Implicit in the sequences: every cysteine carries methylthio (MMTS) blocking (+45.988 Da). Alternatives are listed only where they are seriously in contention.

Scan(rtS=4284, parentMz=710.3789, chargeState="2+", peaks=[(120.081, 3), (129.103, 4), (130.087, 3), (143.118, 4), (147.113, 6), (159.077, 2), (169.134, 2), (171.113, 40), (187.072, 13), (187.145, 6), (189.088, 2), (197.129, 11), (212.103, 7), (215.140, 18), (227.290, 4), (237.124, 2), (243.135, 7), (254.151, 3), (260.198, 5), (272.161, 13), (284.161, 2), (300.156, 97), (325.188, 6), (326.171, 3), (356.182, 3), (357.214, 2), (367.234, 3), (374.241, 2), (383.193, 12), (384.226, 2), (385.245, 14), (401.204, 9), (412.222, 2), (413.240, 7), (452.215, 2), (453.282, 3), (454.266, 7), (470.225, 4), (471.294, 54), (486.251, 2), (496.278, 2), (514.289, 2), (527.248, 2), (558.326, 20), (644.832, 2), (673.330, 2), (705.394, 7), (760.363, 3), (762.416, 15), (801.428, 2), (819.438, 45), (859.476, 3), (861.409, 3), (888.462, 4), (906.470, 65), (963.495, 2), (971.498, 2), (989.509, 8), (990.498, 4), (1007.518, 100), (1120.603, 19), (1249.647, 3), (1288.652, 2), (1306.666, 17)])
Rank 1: IGEITSGGFSPNLK
Reliability: 0.99
Monoisotopic mass: 1418.7405 Da
Precursor error: +1.9 ppm
Explained intensity: 92%
Bond coverage: 13 of 13
Fragment ions: 147.11: y1 | 260.20: y2 | 374.24: y3 | 471.29: y4 | 558.33: y5 | 705.39: y6 | 762.42: y7 | 819.44: y8 | 906.47: y9 | 1007.52: y10 | 1120.60: y11 | 1249.65: y12 | 1306.67: y13 | 171.11: b2 | 300.16: b3 | 413.24: b4 | 514.29: b5 | 129.10: y1-H2O | 130.09: y1-NH3 | 357.21: y3-NH3 | 453.28: y4-H2O | 454.27: y4-NH3 | 801.43: y8-H2O | 888.46: y9-H2O | 989.51: y10-H2O | 990.50: y10-NH3 | 1288.65: y13-H2O | 644.83: y13-H2O(2+) | 496.28: b5-H2O | 143.12: a2 | 272.16: a3 | 385.25: a4 | 159.08: internal GE-CO | 187.07: internal GE | 187.15: internal IT-CO | 189.09: internal TS | 197.13: internal IT-H2O | 212.10: internal PN | 215.14: internal IT | 243.14: internal EI | 325.19: internal PNL | 401.20: internal GEIT | 412.22: internal SPNL | 120.08: F immonium

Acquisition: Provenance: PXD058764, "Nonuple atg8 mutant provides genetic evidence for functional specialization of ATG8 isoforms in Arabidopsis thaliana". The sample comes from Arabidopsis thaliana. Experimental condition: strain: Col-0; material: seedlings, 7-day-old; extract: streptavidin pull-down of biotinylated proteins, on-bead trypsin digest. Proteolysis: trypsin. Acquisition: HCD on Orbitrap Exploris 480.